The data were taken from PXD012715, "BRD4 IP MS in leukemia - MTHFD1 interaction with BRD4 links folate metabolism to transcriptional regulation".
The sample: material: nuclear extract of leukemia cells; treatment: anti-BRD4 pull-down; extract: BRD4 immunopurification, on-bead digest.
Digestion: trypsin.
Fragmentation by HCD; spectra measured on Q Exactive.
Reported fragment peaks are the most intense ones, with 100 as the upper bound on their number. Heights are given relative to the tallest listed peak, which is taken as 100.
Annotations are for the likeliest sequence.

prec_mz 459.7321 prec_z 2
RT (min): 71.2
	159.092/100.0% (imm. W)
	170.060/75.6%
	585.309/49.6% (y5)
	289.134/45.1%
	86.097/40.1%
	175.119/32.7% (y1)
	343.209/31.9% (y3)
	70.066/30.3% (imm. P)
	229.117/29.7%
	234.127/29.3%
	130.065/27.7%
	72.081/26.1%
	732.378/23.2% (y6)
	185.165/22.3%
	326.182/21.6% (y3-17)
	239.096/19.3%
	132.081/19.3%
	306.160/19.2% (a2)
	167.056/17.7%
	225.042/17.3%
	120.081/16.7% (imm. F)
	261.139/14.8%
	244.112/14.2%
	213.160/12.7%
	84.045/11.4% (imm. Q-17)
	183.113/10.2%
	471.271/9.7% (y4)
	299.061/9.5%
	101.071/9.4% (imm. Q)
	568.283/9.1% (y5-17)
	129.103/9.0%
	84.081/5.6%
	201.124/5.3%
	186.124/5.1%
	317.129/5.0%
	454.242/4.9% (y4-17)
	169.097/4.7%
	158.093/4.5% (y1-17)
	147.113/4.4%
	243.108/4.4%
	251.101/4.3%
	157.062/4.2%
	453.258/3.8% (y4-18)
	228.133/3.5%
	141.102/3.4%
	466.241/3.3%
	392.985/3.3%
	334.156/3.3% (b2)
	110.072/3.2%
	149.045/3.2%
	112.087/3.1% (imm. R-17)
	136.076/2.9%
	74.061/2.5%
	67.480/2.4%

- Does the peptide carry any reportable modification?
  No reportable modification.

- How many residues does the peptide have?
  A total of 7 residues.

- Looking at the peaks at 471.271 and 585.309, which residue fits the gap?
  The residue mass of asparagine (N) is 114.043, which matches the gap of 114.038.

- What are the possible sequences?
  1. WFNQPAR, probability 99%